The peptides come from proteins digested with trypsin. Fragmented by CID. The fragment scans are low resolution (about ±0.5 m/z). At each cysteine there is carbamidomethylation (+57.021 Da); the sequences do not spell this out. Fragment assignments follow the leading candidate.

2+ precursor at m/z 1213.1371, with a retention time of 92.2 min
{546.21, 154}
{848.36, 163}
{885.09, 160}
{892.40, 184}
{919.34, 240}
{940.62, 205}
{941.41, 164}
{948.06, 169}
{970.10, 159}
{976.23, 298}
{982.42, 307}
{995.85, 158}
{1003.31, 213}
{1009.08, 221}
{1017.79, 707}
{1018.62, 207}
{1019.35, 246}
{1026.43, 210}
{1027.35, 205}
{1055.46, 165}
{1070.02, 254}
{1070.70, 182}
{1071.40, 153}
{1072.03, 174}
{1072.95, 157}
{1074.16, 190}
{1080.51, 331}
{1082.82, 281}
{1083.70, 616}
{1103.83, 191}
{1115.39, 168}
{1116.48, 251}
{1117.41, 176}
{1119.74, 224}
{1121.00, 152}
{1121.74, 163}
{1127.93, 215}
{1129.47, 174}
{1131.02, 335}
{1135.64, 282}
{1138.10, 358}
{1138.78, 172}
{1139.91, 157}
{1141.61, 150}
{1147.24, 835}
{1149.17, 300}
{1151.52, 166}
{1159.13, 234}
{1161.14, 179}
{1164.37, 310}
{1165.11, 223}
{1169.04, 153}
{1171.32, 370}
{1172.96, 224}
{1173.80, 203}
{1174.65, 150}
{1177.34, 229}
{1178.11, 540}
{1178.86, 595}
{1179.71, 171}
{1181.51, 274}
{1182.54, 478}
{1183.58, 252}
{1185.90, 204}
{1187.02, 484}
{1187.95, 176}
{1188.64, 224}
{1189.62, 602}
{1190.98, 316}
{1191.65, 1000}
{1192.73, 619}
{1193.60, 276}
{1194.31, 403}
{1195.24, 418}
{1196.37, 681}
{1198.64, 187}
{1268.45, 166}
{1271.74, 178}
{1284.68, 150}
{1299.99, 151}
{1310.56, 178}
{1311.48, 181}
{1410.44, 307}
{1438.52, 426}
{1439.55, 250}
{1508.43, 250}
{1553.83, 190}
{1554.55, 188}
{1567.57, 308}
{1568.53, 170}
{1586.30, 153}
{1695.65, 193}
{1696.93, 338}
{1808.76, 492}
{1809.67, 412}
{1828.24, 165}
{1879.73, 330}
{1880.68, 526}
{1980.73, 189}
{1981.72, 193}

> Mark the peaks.
546.21  y5
1115.39  y10
1310.56  b11
1438.52  b12 +Q
1567.57  b13 +E
1695.65  b14 +Q
1808.76  b15 +L
1879.73  b16 +A
1980.73  b17 +T
1055.46  a9
1311.48  b11 iso1
1439.55  b12 iso1
1568.53  b13 iso1
1809.67  b15 iso1
1981.72  b17 iso1

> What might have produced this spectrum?
1. IQLLEEELDRAQEQLATALQN | 99%

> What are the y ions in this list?
y5 and y10.

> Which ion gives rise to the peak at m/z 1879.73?
m/z 1879.73 corresponds to b16, i.e. the first 16 residues (IQLLEEELDRAQEQLA), charge 1+.

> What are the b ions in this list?
b11, b12, b13, b14, b15, b16 and b17.

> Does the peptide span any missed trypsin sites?
The peptide has 1, after R10.